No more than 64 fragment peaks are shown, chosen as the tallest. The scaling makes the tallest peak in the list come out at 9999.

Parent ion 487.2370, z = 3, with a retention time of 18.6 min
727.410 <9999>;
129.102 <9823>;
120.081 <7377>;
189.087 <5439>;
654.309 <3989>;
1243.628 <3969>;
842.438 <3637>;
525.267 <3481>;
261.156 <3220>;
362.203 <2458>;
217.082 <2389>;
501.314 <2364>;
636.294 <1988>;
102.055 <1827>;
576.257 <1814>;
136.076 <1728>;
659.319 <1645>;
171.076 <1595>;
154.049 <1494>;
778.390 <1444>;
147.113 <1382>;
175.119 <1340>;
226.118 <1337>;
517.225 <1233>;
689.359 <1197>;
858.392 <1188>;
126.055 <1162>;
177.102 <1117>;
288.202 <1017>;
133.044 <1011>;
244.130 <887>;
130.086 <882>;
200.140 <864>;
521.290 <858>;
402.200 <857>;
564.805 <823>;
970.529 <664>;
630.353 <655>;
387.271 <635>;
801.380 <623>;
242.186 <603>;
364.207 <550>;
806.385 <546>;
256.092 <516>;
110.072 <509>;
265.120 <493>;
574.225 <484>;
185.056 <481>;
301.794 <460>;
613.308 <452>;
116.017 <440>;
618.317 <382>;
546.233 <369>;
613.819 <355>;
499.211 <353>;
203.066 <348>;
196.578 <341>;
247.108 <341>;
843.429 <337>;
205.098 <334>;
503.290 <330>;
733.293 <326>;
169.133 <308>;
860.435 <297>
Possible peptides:
* LKEAC[Carbamidomethyl]GFEYTNK	0.99
Calculated monoisotopic mass: 1458.6813 Da
Mass error: +5.4 ppm
Backbone bonds with an ion: 8 of 11
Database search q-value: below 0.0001
Precursor neutral mass: 1458.689 Da
Order taken from the database: L1-K2, E3-C5
Assigned peaks: 129.102 (y(1)-H2O), 120.081 (imm. F), 654.309 (y(5)), 525.267 (y(4)), 261.156 (y(2)), 362.203 (y(3)), 636.294 (y(5)-H2O), 102.055 (imm. E), 136.076 (imm. Y), 659.319 (b(6)), 778.390 (a(7)), 147.113 (y(1)), 858.392 (y(7)), 133.044 (imm. C(cam)), 244.130 (y(2)-NH3), 130.086 (y(1)-NH3), 801.380 (y(6)), 242.186 (b(2)), 806.385 (b(7))

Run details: Source species: Sordaria macrospora. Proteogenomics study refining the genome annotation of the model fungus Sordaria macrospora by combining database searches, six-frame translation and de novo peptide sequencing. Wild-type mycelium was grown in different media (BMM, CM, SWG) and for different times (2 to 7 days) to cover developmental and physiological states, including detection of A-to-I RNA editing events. Experimental condition: strain: R19027 (wild type); genotype: wild type; genome: PRJNA391581; material: mycelium; time: 7 days; medium: BMM liquid medium; method: trypsin digestion, pH 8. Enzyme: trypsin.